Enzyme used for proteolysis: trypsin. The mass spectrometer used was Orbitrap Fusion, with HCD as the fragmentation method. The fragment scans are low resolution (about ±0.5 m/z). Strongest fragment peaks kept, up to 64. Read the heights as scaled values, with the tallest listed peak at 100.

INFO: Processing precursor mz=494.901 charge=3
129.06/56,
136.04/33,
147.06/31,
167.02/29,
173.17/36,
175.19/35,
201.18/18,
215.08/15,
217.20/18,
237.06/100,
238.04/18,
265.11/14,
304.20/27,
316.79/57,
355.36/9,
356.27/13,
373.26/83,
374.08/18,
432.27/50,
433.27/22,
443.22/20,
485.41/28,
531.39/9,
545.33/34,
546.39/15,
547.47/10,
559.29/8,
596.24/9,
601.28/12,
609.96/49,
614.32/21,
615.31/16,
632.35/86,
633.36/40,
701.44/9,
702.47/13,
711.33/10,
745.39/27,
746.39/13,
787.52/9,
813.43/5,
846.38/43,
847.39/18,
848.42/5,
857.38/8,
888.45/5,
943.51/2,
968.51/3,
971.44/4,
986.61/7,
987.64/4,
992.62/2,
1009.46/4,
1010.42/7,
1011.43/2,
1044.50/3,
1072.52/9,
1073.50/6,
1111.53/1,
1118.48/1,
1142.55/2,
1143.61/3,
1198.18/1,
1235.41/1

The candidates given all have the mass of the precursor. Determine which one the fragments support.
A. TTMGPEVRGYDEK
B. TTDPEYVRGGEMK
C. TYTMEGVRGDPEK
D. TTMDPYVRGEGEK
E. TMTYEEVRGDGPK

C, peptide TYTMEGVRGDPEK. Matched b and y ions per candidate: 3 for A, 1 for B, 9 for C, 3 for D and 5 for E.

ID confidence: 99%
Matched peaks: 129.06 (y1-H2O); 136.04 (Y immonium); 147.06 (y1); 237.06 (a2); 265.11 (b2); 355.36 (y3-H2O); 356.27 (y3-NH3); 373.26 (y3); 374.08 (y3 M+1); 545.33 (y5); 546.39 (y5 M+1); 559.29 (y10 2+); 601.28 (y11-NH3 2+ or y11-H2O 2+); 609.96 (y11 2+); 701.44 (y6); 857.38 (y8); 968.51 (y9-H2O); 986.61 (y9); 987.64 (y9 M+1)